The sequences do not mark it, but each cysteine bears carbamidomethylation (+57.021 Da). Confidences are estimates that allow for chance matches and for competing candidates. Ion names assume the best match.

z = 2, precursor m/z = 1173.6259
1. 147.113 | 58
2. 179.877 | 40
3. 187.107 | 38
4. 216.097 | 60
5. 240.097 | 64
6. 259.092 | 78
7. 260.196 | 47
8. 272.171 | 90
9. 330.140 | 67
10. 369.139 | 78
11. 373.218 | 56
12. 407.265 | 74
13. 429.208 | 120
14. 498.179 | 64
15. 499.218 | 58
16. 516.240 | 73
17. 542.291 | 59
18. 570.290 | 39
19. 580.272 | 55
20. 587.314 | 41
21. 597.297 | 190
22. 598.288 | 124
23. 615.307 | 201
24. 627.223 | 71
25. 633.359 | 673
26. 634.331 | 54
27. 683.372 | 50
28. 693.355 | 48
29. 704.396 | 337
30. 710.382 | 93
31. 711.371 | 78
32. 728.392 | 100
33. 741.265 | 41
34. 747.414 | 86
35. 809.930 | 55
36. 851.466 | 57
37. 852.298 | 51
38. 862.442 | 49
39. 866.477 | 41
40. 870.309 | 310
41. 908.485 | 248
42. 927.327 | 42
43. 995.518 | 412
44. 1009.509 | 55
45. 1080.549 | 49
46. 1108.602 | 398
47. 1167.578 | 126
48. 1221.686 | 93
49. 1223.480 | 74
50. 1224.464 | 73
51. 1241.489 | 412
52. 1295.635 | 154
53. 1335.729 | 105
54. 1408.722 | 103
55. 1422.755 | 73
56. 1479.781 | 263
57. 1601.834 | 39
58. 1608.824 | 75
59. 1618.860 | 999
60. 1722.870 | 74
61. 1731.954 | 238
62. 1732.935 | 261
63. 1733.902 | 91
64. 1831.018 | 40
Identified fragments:
y2 +PR 272.171
y3 +T 373.218
y5 +NF 634.331
y6 +L 747.414
y7 +D 862.442
y8 +F 1009.509
y9 +A 1080.549
y10 +S 1167.578
y11 +Q 1295.635
y12 +L 1408.722
y14 +PL 1618.860
y14^2 809.930
y15 +L 1731.954
y15^2 866.477
y16 +V 1831.018
b2 +SV 187.107
b5 +SQN 516.240
b6 +V 615.307
b7 +L 728.392
y14-17 1601.834
b5-17 499.218
b6-18 597.297
b6-17 598.288
b7-18 710.382
b7-17 711.371
a6 587.314
int SQN 330.140
int VSQN 429.208
What it could be:
#1 SVSQNVLPLLQSAFDLNFTPR	firm, 99%
Elemental formula: C106H168N28O32 | Monoisotopic mass: 2345.2379 Da | Error: -0.3 ppm | Share of listed intensity explained: 40% | Backbone bonds with an ion: 14 of 20 | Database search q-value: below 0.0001 | Measured neutral mass: 2345.237 Da

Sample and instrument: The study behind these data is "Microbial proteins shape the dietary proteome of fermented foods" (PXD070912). Experimental condition: material: tempeh; extract: SDS lysate, S-Trap tryptic peptides. Digestion was done with trypsin. Note that the data were acquired on Orbitrap Exploris 480 with HCD fragmentation.